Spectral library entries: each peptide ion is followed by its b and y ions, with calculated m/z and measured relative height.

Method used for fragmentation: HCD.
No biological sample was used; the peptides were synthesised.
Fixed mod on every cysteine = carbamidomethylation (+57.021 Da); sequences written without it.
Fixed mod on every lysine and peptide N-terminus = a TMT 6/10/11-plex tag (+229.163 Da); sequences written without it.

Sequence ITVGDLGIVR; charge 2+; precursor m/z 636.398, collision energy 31
#1 175.119,24 (y1)
#2 274.187,2 (y2)
#3 343.254,25 (b1)
#4 444.302,10 (b2)
#5 543.370,7 (b3)
#6 557.377,100 (y5)
#7 600.392,2 (b4)
#8 672.404,2 (y6)
#9 715.419,73 (b5)
#10 729.425,8 (y7)
#11 828.494,10 (y8)
#12 885.524,23 (b7)
#13 929.541,31 (y9)
#14 998.608,16 (b8)
#15 1097.677,9 (b9)

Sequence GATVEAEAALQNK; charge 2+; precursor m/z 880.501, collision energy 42
#1 287.192,61 (b1)
#2 358.229,77 (b2)
#3 376.276,55 (y1)
#4 459.276,100 (b3)
#5 490.319,44 (y2)
#6 558.345,42 (b4)
#7 618.377,24 (y3)
#8 687.387,65 (b5)
#9 731.461,16 (y4)
#10 758.425,34 (b6)
#11 802.498,11 (y5)
#12 873.536,11 (y6)
#13 887.467,48 (b7)
#14 958.504,37 (b8)
#15 1002.578,4 (y7)
#16 1029.541,26 (b9)
#17 1073.615,6 (y8)
#18 1142.625,6 (b10)
#19 1202.658,3 (y9)
#20 1270.684,2 (b11)
#21 1301.726,1 (y10)

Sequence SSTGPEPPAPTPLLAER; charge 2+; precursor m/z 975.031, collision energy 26
#1 175.119,12 (y1)
#2 505.282,12 (b3)
#3 562.303,25 (b4)
#4 788.399,100 (b6)
#5 896.520,12 (y8)
#6 1053.541,12 (b9)
#7 1161.663,75 (y11)

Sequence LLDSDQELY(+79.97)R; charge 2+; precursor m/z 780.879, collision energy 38
#1 175.119,75 (y1)
#2 343.254,92 (b1)
#3 418.149,14 (y2)
#4 456.338,35 (b2)
#5 531.233,38 (y3)
#6 571.365,100 (b3)
#7 658.397,13 (b4)
#8 660.275,5 (y4)
#9 773.424,86 (b5)
#10 788.334,25 (y5)
#11 901.483,24 (b6)
#12 903.361,6 (y6)
#13 990.393,67 (y7)
#14 1030.525,44 (b7)
#15 1105.420,16 (y8)
#16 1143.609,15 (b8)
#17 1218.504,24 (y9)

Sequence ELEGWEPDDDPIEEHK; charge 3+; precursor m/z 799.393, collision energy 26
#1 257.171,9 (y2 2+)
#2 321.692,5 (y3 2+)
#3 359.213,3 (b1)
#4 376.276,13 (y1)
#5 386.214,11 (y4 2+)
#6 442.756,2 (y5 2+)
#7 472.297,2 (b2)
#8 491.282,100 (y6 2+)
#9 513.335,18 (y2)
#10 548.795,16 (y7 2+)
#11 601.339,6 (b3)
#12 606.309,10 (y8 2+)
#13 642.377,11 (y3)
#14 658.361,5 (b4)
#15 712.349,30 (y10 2+)
#16 771.420,14 (y4)
#17 776.870,2 (y11 2+)
#18 844.440,11 (b5)
#19 884.504,3 (y5)
#20 898.420,2 (y13 2+)
#21 973.483,29 (b6)
#22 981.557,6 (y6)
#23 1010.952,2 (b15 2+)
#24 1096.584,1 (y7)
#25 1185.562,3 (b8)
#26 1300.589,5 (b9)
#27 1415.616,22 (b10)
#28 1423.690,3 (y10)
#29 1625.753,1 (b12)

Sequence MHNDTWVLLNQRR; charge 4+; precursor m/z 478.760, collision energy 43
#1 175.119,42 (y1)
#2 249.638,26 (b2 2+)
#3 287.164,4 (y4 2+)
#4 306.660,34 (b3 2+)
#5 331.220,5 (y2)
#6 343.706,10 (y5 2+)
#7 361.211,100 (b1)
#8 362.217,15 (y8 3+)
#9 364.173,44 (b4 2+)
#10 400.248,32 (y6 2+)
#11 414.697,6 (b5 2+)
#12 449.783,44 (y7 2+)
#13 459.279,3 (y3)
#14 498.270,46 (b2)
#15 542.822,20 (y8 2+)
#16 573.322,5 (y4)
#17 593.346,11 (y9 2+)
#18 612.313,6 (b3)
#19 650.860,4 (y10 2+)
#20 686.406,4 (y5)
#21 707.881,1 (y11 2+)
#22 727.339,7 (b4)
#23 799.490,5 (y6)
#24 828.387,3 (b5)
#25 898.558,2 (y7)
#26 1014.466,1 (b6)

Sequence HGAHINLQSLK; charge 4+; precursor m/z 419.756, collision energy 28
#1 245.184,3 (y2 2+)
#2 287.163,11 (b6 3+)
#3 316.677,21 (b4 2+)
#4 324.857,4 (b7 3+)
#5 367.229,2 (b1)
#6 367.544,3 (b8 3+)
#7 373.219,11 (b5 2+)
#8 376.276,100 (y1)
#9 396.554,2 (b9 3+)
#10 424.251,1 (b2)
#11 430.240,89 (b6 2+)
#12 486.782,39 (b7 2+)
#13 489.360,18 (y2)
#14 495.288,29 (b3)
#15 550.812,16 (b8 2+)
#16 576.392,33 (y3)
#17 594.328,9 (b9 2+)
#18 632.347,7 (b4)
#19 745.431,3 (b5)

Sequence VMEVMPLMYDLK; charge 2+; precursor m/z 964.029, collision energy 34
#1 329.239,52 (b1)
#2 376.276,41 (y1)
#3 460.279,29 (b2)
#4 489.360,95 (y2)
#5 554.817,2 (y7 2+)
#6 589.322,100 (b3)
#7 604.387,21 (y3)
#8 688.390,90 (b4)
#9 767.450,22 (y4)
#10 819.431,79 (b5)
#11 898.491,19 (y5)
#12 916.483,5 (b6)
#13 1011.575,6 (y6)
#14 1029.567,18 (b7)
#15 1108.627,78 (y7)
#16 1160.608,10 (b8)
#17 1239.668,26 (y8)
#18 1323.671,3 (b9)
#19 1338.736,11 (y9)
#20 1438.698,16 (b10)
#21 1467.779,8 (y10)
#22 1551.782,3 (b11)
#23 1598.819,14 (y11)

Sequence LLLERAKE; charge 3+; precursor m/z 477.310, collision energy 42
#1 148.060,6 (y1)
#2 343.254,75 (b1)
#3 366.732,25 (y4 2+)
#4 427.787,14 (b5 2+)
#5 456.338,100 (b2)
#6 463.305,5 (b6 2+)
#7 487.795,8 (y6 2+)
#8 505.318,38 (y2)
#9 544.337,21 (y7 2+)
#10 569.422,55 (b3)
#11 576.355,50 (y3)
#12 698.465,20 (b4)
#13 925.603,3 (b6)
#14 1087.667,3 (y7)

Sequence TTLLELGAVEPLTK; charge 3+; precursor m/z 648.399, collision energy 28
#1 295.707,2 (y3 2+)
#2 344.234,48 (y4 2+)
#3 376.276,14 (y1)
#4 408.755,5 (y5 2+)
#5 477.323,24 (y2)
#6 545.350,3 (b3)
#7 590.407,7 (y3)
#8 658.434,8 (b4)
#9 687.460,100 (y4)
#10 787.476,22 (b5)
#11 816.503,21 (y5)
#12 900.560,8 (b6)
#13 915.571,5 (y6)
#14 957.582,10 (b7)
#15 1028.619,25 (b8)
#16 1043.630,1 (y8)
#17 1127.687,8 (b9)
#18 1256.730,14 (b10)

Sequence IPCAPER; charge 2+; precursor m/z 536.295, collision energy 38
#1 175.119,62 (y1)
#2 343.254,100 (b1)
#3 365.171,10 (y6 2+)
#4 401.214,8 (y3)
#5 440.307,1 (b2)
#6 472.251,5 (y4)
#7 600.338,8 (b3)
#8 632.282,4 (y5)
#9 671.375,15 (b4)
#10 729.335,75 (y6)
#11 897.470,5 (b6)